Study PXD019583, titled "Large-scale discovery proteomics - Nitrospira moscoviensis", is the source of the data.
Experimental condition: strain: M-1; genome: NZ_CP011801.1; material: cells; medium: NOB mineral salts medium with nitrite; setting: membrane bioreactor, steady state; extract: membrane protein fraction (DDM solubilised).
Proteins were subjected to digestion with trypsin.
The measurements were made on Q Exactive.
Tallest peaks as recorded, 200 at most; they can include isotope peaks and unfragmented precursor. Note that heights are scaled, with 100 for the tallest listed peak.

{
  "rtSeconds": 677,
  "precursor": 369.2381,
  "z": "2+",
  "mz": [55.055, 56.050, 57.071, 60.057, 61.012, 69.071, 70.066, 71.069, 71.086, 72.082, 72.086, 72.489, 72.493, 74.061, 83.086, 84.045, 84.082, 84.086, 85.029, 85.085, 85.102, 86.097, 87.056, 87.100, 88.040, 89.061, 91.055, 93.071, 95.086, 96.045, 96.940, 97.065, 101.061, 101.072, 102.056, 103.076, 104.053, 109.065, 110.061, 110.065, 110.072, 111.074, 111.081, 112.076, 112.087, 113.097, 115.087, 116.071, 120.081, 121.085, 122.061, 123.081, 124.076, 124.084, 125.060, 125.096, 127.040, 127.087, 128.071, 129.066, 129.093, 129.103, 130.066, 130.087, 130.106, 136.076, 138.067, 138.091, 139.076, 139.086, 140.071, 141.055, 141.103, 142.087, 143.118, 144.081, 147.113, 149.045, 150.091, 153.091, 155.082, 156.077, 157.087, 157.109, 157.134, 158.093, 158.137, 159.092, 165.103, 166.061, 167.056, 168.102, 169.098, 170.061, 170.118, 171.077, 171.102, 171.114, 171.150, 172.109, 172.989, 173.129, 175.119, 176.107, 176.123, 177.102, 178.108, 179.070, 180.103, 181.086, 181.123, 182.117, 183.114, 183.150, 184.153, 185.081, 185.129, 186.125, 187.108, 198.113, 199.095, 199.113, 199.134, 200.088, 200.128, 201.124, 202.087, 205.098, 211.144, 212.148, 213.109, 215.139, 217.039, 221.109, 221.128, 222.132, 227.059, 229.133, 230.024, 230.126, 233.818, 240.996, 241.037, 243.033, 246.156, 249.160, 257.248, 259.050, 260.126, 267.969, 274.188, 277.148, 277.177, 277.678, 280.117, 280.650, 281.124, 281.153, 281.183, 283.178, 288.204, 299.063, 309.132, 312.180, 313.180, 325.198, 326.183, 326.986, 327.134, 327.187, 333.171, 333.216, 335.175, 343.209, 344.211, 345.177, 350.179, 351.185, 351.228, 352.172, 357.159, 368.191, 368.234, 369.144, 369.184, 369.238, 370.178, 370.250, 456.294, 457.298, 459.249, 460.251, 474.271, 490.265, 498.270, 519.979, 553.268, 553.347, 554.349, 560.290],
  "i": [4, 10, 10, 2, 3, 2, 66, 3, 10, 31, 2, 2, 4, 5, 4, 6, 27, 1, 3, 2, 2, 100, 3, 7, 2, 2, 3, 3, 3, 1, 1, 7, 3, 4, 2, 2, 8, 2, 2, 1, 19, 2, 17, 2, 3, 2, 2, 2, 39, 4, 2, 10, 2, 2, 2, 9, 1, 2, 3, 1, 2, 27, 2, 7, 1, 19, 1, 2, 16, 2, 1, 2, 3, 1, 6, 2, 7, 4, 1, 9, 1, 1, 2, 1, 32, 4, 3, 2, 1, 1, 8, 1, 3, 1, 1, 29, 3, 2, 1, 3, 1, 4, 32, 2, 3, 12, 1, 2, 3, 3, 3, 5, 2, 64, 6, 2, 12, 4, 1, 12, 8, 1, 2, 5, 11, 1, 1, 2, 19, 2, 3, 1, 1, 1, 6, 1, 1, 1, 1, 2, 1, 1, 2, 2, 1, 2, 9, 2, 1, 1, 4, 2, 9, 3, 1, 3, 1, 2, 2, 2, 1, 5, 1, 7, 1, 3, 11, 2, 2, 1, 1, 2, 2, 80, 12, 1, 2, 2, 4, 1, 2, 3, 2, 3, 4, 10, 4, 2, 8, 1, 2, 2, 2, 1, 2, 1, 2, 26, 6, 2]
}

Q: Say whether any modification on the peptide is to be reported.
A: No modification to report.

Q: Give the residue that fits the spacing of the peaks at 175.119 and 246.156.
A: Delta = 71.037; match: alanine (A) (residue mass 71.037).

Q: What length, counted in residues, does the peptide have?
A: Number of residues: 7.

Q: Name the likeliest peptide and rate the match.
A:
- LAPLPAR: high

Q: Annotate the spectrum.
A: 70.066 -> immonium P, 71.069 -> immonium P 13C, 86.097 -> immonium L/I, 87.100 -> immonium L/I 13C, 112.087 -> immonium R-NH3, 157.109 -> y1-H2O, 157.134 -> a2, 158.093 -> y1-NH3, 158.137 -> a2 13C, 175.119 -> y1, 176.123 -> y1 13C, 185.129 -> b2, 229.133 -> y2-NH3, 246.156 -> y2, 277.177 -> y5^2, 277.678 -> y5^2 13C, 325.198 -> y3-H2O, 326.183 -> y3-NH3, 327.187 -> y3-NH3 13C, 343.209 -> y3, 344.211 -> y3 13C, 369.238 -> prec^2, 456.294 -> y4, 457.298 -> y4 13C, 553.347 -> y5, 554.349 -> y5 13C